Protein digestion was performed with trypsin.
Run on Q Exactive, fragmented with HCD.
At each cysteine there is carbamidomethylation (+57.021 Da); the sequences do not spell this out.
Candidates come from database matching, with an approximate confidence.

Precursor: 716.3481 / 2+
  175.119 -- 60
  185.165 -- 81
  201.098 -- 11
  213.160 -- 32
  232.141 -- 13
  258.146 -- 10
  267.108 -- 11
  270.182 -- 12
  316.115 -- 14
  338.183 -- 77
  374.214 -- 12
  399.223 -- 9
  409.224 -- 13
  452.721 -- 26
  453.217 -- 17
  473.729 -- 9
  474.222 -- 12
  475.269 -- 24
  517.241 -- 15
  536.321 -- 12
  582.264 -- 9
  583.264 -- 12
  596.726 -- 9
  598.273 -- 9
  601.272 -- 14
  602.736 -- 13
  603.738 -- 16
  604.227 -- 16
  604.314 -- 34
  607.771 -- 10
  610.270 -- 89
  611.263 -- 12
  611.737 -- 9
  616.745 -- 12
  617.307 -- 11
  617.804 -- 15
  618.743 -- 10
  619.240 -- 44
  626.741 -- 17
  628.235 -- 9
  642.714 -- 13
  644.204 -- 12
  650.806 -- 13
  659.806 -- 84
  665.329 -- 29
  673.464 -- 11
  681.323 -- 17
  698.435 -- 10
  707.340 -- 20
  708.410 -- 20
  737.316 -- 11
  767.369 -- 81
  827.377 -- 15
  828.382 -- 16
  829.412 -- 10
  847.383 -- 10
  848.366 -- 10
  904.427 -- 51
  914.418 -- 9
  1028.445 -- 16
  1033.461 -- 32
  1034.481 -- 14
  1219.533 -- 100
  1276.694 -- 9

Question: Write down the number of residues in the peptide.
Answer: 12 residues.

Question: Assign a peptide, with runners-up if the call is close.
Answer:
#1 IVGEEHYETAQR - 0.99

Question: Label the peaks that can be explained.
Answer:
* 1219.533 = y10
* 610.270 = y10(2+)
* 659.806 = y11(2+)
* 767.369 = y6
* 185.165 = a2
* 175.119 = y1
* 904.427 = y7
* 604.314 = y5
* 1033.461 = y8
* 213.160 = b2
* 665.329 = b6
* 452.721 = y7(2+)
* 475.269 = y4
* 707.340 = prec-H2O(2+)
* 828.382 = b7
* 517.241 = y8(2+)
* 316.115 = GEE internal
* 601.272 = y10-H2O(2+)
* 650.806 = y11-H2O(2+)
* 270.182 = b3
* 374.214 = y3
* 267.108 = EH internal
* 399.223 = b4